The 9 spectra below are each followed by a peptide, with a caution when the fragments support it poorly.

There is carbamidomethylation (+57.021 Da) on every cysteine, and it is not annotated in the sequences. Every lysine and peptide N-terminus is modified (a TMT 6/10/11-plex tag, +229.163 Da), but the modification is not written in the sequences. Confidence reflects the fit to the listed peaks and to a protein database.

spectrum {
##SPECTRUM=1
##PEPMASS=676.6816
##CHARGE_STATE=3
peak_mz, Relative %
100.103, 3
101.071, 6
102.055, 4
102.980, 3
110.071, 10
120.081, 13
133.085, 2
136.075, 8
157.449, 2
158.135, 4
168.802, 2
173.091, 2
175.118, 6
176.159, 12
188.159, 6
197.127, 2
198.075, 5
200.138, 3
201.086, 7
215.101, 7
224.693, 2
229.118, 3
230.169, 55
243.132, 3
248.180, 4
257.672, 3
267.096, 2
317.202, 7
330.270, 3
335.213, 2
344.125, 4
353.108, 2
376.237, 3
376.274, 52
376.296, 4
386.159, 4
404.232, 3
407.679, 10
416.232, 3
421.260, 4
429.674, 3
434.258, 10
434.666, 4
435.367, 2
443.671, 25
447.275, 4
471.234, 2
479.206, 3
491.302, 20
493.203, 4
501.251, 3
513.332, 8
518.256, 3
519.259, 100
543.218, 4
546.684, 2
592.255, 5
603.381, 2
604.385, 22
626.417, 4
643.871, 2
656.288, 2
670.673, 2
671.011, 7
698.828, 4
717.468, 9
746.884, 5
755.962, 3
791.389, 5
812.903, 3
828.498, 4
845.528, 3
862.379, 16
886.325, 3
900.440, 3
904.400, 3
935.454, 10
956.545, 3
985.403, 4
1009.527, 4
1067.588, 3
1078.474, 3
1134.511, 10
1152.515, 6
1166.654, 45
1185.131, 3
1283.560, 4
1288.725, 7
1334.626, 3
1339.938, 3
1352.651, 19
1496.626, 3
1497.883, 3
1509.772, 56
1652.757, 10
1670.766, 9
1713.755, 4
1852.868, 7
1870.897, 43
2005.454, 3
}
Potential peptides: {"SSDPMDVAEQILDK, carrying a sodium ion in place of a proton (+21.982 Da) at an undetermined site": "fairly high, 90%"}
Assignments: {"101.071": "imm. Q", "215.101": "int DV", "229.118": "int LD", "230.169": "intact tag", "317.202": "b1", "344.125": "int DPM", "376.237": "a2", "376.274": "y1", "404.232": "b2", "491.302": "y2", "501.251": "b3-H2O", "519.259": "b3", "604.385": "y3", "670.673": "precursor-H2O^3+", "717.468": "y4", "746.884": "y11-NH3^2+", "812.903": "y12^2+", "828.498": "y5-NH3", "845.528": "y5", "862.379": "b6", "1067.588": "y7", "1166.654": "y8", "1509.772": "y11", "1652.757": "b13"}

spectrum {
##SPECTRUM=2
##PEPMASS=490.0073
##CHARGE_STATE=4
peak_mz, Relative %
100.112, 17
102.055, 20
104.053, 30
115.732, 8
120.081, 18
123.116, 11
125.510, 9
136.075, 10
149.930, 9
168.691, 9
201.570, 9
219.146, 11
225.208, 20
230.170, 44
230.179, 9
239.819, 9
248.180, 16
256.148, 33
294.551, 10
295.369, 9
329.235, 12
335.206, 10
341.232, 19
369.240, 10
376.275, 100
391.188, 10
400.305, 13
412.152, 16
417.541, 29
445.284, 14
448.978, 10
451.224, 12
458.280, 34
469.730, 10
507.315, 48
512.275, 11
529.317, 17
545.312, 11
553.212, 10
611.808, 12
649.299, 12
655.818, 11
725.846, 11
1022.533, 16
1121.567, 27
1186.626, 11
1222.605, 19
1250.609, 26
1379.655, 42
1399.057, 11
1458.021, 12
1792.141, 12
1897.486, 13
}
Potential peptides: {"VEAIEQIAEEAMK with a calcium ion in place of two protons (+37.947 Da); the site is not settled": "fairly high, 90%"}
Assignments: {"102.055": "imm. E", "104.053": "imm. M", "230.170": "intact tag", "329.235": "b1", "376.275": "y1", "458.280": "b2", "507.315": "y2", "529.317": "b3", "649.299": "y9-H2O^2+", "1121.567": "b8", "1250.609": "b9", "1379.655": "b10"}

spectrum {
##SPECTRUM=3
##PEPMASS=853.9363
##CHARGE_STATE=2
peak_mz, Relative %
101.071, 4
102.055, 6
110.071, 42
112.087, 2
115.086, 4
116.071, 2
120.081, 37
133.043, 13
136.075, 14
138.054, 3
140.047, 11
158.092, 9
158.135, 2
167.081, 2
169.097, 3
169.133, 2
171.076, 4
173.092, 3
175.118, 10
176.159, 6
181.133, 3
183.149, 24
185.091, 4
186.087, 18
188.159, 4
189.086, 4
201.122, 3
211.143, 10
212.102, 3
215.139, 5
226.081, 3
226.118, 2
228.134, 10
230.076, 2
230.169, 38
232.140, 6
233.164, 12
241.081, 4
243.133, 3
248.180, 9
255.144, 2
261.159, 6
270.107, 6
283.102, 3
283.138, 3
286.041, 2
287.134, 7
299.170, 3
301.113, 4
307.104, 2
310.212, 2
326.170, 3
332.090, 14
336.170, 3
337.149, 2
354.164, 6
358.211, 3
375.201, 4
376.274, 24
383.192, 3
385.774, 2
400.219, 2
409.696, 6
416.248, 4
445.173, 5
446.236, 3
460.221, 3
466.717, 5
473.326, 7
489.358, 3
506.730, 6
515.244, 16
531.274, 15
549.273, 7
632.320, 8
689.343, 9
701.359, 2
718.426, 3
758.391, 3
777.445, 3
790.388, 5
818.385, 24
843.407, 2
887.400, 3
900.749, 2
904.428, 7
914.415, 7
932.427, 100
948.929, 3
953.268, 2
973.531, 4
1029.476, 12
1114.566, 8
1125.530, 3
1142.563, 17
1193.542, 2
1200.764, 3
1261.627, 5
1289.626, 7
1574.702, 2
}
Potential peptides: {"WDTGENPIFINAT": "high, 99%"}
Chemical formula: C75[13C]4H116N17[15N]O24
Error: +3.9 ppm
Peptide ends: one end was not made by the enzyme
Order not shown by the fragments: I10-T13
Assignments: {"102.055": "y1-H2O", "120.081": "imm. F", "173.092": "y2-H2O", "230.169": "intact tag", "283.102": "int GEN-H2O", "287.134": "y3-H2O", "299.170": "int INA", "301.113": "int GEN", "358.211": "int PIF", "375.201": "int FIN", "400.219": "y4-H2O", "416.248": "b1", "446.236": "int FINA", "531.274": "b2", "632.320": "b3", "689.343": "b4", "790.388": "a5", "818.385": "b5", "904.428": "a6", "914.415": "b6-H2O", "932.427": "b6", "1029.476": "b7", "1114.566": "a8", "1125.530": "b8-NH3", "1142.563": "b8", "1289.626": "b9"}

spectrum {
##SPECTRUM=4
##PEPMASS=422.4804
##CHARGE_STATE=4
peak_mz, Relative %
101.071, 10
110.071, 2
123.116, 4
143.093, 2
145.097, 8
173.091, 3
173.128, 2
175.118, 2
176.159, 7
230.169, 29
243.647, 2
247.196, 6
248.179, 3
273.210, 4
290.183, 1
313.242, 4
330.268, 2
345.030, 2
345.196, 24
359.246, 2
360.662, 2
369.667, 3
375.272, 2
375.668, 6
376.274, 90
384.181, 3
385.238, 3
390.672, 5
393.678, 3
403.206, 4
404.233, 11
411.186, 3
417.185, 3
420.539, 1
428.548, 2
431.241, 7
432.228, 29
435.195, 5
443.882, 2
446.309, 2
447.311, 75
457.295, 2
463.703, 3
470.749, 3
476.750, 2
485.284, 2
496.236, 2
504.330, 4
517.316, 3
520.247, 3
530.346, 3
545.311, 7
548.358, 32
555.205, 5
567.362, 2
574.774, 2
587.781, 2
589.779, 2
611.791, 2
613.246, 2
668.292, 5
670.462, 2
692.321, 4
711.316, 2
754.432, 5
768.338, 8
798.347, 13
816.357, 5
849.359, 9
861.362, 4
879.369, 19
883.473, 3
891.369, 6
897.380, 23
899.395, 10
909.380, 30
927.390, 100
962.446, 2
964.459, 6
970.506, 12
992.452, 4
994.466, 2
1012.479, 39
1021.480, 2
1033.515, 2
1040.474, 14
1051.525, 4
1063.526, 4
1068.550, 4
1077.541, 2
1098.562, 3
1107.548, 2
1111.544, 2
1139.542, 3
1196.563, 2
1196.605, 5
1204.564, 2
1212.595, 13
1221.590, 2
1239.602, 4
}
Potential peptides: unknown

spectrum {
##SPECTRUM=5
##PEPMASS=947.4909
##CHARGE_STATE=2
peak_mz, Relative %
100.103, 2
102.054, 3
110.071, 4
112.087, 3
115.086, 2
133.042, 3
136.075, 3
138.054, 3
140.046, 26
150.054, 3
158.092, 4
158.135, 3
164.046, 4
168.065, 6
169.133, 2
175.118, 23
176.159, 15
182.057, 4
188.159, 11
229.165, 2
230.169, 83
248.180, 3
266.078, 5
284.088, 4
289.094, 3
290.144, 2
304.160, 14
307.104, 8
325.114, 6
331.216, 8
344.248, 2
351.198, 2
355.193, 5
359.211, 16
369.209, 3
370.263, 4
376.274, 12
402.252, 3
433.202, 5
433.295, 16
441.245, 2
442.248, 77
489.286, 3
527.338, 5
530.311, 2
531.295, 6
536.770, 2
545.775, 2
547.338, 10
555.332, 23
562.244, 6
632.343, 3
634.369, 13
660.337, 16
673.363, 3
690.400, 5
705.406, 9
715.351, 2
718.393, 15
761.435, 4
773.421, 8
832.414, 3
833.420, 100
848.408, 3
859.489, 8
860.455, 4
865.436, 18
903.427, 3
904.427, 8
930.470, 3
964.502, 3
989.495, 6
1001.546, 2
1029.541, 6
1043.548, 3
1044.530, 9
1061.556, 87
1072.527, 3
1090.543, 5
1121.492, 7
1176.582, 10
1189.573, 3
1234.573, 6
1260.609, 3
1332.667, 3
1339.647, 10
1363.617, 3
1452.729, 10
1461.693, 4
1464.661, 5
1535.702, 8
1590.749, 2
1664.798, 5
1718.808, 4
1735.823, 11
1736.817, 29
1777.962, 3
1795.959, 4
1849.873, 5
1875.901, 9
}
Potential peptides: {"PDIYDPVCASNGK": "high, 99%"}
Chemical formula: C77[13C]8H134N18[15N]2O26S
Error: -1.9 ppm
Peptide ends: one end was not made by the enzyme
Order not shown by the fragments: P1-D2
Assignments: {"133.042": "imm. C(cam)", "136.075": "imm. Y", "230.169": "intact tag", "376.274": "y1", "433.295": "y2", "442.248": "b2", "527.338": "a3", "530.311": "y3-NH3", "547.338": "y3", "555.332": "b3", "634.369": "y4", "690.400": "a4", "705.406": "y5", "718.393": "b4", "833.420": "b5", "848.408": "y6-NH3", "865.436": "y6", "930.470": "b6", "964.502": "y7", "1001.546": "a7", "1029.541": "b7", "1043.548": "y8-H2O", "1044.530": "y8-NH3", "1061.556": "y8", "1176.582": "y9", "1189.573": "b8", "1260.609": "b9", "1339.647": "y10", "1452.729": "y11", "1461.693": "b11"}

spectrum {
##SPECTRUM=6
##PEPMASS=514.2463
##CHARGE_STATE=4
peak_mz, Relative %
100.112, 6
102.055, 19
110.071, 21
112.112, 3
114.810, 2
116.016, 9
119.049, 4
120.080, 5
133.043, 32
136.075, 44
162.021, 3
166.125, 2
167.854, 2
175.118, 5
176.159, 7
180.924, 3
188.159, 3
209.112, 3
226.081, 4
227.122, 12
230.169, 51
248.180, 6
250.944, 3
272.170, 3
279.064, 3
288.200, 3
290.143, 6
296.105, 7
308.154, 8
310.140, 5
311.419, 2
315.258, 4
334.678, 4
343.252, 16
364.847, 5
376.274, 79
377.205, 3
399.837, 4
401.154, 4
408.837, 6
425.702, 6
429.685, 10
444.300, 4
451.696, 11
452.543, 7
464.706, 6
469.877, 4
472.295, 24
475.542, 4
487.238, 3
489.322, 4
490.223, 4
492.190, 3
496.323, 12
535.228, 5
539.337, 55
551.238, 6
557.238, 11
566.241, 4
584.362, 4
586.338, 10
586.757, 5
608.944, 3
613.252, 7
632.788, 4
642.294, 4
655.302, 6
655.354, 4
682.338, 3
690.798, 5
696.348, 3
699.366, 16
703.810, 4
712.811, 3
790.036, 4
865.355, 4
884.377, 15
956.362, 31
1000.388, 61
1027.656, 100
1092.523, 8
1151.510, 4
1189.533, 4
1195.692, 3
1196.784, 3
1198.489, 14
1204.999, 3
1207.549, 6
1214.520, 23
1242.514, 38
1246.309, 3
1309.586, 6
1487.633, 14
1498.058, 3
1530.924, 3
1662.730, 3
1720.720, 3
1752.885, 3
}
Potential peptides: {"IENCTDLEICYK + a calcium ion in place of two protons (+37.947 Da) (site open)": "fairly high, 90%"}
Assignments: {"102.055": "imm. E", "133.043": "imm. C(cam)", "136.075": "imm. Y", "230.169": "intact tag", "315.258": "a1", "343.252": "b1", "376.274": "y1", "444.300": "a2", "472.295": "b2", "539.337": "y2", "586.338": "b3", "682.338": "y3-NH3", "699.366": "y3", "1000.388": "b6", "1189.533": "y7-H2O", "1207.549": "y7", "1214.520": "a8", "1242.514": "b8"}

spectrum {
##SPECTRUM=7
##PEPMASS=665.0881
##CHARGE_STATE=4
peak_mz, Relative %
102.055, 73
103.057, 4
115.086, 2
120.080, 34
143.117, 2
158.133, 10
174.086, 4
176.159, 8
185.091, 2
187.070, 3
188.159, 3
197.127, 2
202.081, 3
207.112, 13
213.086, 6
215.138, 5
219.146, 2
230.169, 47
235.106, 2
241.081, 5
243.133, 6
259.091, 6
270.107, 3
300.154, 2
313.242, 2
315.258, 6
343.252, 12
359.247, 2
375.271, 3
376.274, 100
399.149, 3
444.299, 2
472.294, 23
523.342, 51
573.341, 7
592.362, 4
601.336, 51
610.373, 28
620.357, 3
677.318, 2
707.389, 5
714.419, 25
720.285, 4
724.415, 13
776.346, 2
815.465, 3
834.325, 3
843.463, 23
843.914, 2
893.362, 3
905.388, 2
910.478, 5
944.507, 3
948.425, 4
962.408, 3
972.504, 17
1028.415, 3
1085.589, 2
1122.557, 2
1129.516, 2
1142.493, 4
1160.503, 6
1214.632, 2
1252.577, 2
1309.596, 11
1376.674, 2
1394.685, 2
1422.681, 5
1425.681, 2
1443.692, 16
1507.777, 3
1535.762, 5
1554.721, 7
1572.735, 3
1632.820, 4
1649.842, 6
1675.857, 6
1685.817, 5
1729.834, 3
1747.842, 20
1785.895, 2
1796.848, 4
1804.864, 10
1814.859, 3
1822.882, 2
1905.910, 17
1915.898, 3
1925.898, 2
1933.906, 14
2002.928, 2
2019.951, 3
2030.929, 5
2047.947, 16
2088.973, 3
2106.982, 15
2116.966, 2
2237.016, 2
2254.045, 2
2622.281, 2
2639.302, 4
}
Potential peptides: unknown

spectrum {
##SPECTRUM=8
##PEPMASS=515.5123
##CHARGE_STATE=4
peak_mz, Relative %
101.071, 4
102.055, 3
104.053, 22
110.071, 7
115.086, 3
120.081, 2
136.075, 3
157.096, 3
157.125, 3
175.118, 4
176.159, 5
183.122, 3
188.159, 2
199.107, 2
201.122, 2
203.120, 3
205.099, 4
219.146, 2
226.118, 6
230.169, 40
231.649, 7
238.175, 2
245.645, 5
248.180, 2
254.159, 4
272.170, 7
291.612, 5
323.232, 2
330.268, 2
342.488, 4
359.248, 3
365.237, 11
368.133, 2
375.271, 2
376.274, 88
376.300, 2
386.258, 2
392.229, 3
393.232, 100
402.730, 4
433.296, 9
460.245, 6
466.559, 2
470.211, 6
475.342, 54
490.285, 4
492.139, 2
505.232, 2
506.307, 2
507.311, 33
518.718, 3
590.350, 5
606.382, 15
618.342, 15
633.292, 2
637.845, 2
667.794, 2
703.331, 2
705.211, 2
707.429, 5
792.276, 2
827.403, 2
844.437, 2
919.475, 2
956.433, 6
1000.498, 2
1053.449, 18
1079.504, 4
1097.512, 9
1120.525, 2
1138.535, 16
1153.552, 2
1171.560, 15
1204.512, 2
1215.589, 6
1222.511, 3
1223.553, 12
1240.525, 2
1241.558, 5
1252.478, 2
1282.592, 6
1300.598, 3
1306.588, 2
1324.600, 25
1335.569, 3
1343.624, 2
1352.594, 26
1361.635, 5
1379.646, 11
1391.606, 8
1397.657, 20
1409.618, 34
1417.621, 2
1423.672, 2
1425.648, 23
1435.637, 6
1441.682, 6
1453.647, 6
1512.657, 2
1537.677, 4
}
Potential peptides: unknown

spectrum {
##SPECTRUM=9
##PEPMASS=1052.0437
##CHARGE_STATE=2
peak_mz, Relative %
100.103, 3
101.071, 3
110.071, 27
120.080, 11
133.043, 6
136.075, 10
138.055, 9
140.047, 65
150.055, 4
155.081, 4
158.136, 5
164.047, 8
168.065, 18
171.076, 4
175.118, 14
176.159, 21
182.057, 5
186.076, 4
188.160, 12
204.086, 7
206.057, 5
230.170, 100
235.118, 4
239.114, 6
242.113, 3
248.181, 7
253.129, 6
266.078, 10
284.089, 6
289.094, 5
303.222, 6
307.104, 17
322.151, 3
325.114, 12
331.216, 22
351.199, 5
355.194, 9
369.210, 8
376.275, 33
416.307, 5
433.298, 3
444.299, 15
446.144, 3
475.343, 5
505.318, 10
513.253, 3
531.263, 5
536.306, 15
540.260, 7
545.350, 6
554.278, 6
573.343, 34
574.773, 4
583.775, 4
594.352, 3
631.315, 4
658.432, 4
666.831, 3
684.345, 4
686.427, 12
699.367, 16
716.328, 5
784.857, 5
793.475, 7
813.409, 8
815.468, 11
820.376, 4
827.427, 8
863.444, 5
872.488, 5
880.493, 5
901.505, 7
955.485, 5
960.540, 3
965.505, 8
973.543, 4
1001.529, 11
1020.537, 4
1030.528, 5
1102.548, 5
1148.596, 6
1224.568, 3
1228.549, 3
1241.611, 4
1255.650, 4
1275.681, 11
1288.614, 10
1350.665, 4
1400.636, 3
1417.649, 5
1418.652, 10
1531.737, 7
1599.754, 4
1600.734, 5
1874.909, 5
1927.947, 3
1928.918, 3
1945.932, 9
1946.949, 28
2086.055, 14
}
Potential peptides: {"TLEIEGEFQQYCK": "high, 99%"}
Chemical formula: C88[13C]8H149N19[15N]2O29S
Error: -1.5 ppm
Order not shown by the fragments: none
Assignments: {"101.071": "imm. Q", "120.080": "imm. F", "133.043": "imm. C(cam)", "136.075": "imm. Y", "230.170": "intact tag", "303.222": "a1", "331.216": "b1", "376.275": "y1", "416.307": "a2", "444.299": "b2", "536.306": "y2", "545.350": "a3", "573.343": "b3", "658.432": "a4", "686.427": "b4", "699.367": "y3", "815.468": "b5", "827.427": "y4", "872.488": "b6", "955.485": "y5", "973.543": "a7", "1001.529": "b7", "1102.548": "y6", "1148.596": "b8", "1288.614": "y8", "1400.636": "y9-NH3", "1417.649": "y9"}

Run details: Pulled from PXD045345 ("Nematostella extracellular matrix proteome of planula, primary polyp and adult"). Species of origin: Nematostella vectensis. The digest was prepared with trypsin. Tandem mass spectra were obtained on Q Exactive.